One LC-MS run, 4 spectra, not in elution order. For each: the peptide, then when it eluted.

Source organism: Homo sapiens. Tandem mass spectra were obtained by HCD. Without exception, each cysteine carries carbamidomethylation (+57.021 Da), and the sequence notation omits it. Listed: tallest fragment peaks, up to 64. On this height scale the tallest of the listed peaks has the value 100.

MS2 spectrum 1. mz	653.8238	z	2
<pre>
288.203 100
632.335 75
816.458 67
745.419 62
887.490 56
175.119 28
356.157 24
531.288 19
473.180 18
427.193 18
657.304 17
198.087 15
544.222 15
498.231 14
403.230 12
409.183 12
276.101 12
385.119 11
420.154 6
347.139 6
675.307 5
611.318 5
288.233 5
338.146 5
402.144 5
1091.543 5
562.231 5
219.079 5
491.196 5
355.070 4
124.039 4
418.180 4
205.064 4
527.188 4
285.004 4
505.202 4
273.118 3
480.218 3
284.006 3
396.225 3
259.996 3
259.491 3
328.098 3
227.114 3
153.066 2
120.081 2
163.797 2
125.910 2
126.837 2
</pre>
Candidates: {"GSAGM(+15.99)AALTQDIR": "99%"}
Fragment annotation:
175.119,y_1
198.087,b_3-H2O
205.064,internal-GM(+15.99)
219.079,internal-M(+15.99)A
273.118,b_4
276.101,internal-AGM(+15.99)
288.203,y_2
347.139,internal-AGM(+15.99)A
356.157,b_5-CH4SO
402.144,b_5-H2O
403.230,y_3
420.154,b_5
427.193,b_6-CH4SO
473.180,b_6-H2O
491.196,b_6
498.231,b_7-CH4SO
531.288,y_4
544.222,b_7-H2O
562.231,b_7
611.318,b_8-CH4SO
632.335,y_5
657.304,b_8-H2O
675.307,b_8
745.419,y_6
816.458,y_7
887.490,y_8
1091.543,y_10
RT: 34.6 min

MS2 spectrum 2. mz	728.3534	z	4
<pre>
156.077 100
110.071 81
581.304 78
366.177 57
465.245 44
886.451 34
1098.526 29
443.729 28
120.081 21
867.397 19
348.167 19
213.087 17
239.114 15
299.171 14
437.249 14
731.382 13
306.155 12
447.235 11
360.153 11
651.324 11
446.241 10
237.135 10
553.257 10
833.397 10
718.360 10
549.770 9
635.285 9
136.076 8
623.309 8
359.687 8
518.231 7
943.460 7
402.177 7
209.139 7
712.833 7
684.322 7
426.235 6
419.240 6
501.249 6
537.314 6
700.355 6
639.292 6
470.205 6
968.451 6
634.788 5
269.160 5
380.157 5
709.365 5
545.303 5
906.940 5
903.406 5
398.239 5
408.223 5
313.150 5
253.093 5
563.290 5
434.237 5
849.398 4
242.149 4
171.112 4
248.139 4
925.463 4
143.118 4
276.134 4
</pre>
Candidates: {"LDHVWTDTHYVGLQFPDPAHPNTLH": "99%"}
Fragment annotation:
110.071,imm H
120.081,imm F
136.076,imm Y
143.118,internal-GL-CO
156.077,y_1
171.112,internal-GL
209.139,internal-HV-CO
213.087,internal-PD
237.135,internal-HV
239.114,internal-TH
242.149,internal-LQ
248.139,internal-QF-CO
253.093,internal-DH
269.160,y_2
276.134,internal-QF
299.171,internal-GLQ
306.155,internal-PAH
313.150,internal-PNT
348.167,b_3-H2O
359.687,y_6 2+
360.153,internal-FPD
366.177,b_3
398.239,internal-VGLQ
402.177,internal-THY
426.235,internal-PNTL
437.249,a_4
443.729,y_8 2+
446.241,internal-GLQF
447.235,b_4-H2O
465.245,b_4
501.249,y_9 2+
549.770,y_10 2+
553.257,b_9 2+
563.290,y_5-H2O
581.304,y_5
623.309,y_11 2+
634.788,b_10 2+
651.324,b_5
684.322,b_11 2+
700.355,y_6-H2O
712.833,b_12 2+
718.360,y_6
833.397,b_14 2+
867.397,b_7
886.451,y_8
906.940,b_15 2+
968.451,b_8
1098.526,y_10
RT: 49.7 min

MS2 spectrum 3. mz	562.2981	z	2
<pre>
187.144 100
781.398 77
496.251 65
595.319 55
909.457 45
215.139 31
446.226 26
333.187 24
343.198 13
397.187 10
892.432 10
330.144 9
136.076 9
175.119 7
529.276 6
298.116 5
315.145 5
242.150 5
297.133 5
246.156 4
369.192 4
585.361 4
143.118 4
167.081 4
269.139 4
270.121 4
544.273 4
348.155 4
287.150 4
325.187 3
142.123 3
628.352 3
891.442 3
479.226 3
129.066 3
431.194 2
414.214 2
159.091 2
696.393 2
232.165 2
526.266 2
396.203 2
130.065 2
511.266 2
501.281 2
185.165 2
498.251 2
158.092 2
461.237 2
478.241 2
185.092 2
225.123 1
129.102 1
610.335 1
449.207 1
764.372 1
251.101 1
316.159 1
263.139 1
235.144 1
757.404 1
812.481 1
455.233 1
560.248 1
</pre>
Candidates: {"TLQWVYSAR": "99%"}
Fragment annotation:
136.076,imm Y
158.092,y_1-NH3
159.091,imm W
175.119,y_1
187.144,a_2
215.139,b_2
235.144,internal-VY-CO
242.150,internal-LQ
246.156,y_2
251.101,internal-YS
263.139,internal-VY
287.150,internal-QW-CO
315.145,internal-QW
316.159,y_3-NH3
325.187,b_3-H2O
333.187,y_3
343.198,b_3
414.214,internal-QWV
446.226,y_7-H2O 2+
455.233,y_7 2+
478.241,y_4-H2O
479.226,y_4-NH3
496.251,y_4
501.281,a_4
511.266,b_4-H2O
529.276,b_4
595.319,y_5
610.335,b_5-H2O
764.372,y_6-NH3
781.398,y_6
891.442,y_7-H2O
892.432,y_7-NH3
909.457,y_7
RT: 42.4 min

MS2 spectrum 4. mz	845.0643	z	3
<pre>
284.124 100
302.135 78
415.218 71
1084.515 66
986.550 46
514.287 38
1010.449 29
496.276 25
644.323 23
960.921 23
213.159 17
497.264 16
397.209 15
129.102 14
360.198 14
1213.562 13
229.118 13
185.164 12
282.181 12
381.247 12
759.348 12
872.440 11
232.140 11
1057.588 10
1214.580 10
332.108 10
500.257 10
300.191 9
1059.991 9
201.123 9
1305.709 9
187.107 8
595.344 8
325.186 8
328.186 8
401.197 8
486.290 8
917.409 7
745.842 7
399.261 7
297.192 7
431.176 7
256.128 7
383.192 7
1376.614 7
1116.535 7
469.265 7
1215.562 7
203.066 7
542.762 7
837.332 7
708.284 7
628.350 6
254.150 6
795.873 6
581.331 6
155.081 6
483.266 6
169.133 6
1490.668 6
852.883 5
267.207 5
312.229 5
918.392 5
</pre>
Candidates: {"DSVLVVSEDVNYEPDLDFHQGR": "99%"}
Fragment annotation:
185.164,internal-VL-CO
187.107,internal-SV
201.123,internal-DL-CO
203.066,b_2
213.159,internal-VL
229.118,internal-DL
232.140,y_2
282.181,internal-SVL-H2O
284.124,b_3-H2O
300.191,internal-SVL
302.135,b_3
312.229,internal-VLV
332.108,internal-SED
360.198,y_3
397.209,b_4-H2O
399.261,internal-SVLV
415.218,b_4
431.176,internal-VSED
486.290,a_5
496.276,b_5-H2O
497.264,y_4
514.287,b_5
542.762,y_9 2+
595.344,b_6-H2O
644.323,y_5
745.842,y_12 2+
759.348,y_6
852.883,y_14 2+
872.440,y_7
917.409,y_15 2+
960.921,y_16 2+
1010.449,y_17 2+
1059.991,y_18 2+
1084.515,y_9
1116.535,y_19 2+
1213.562,y_10
1376.614,y_11
1490.668,y_12
RT: 50.7 min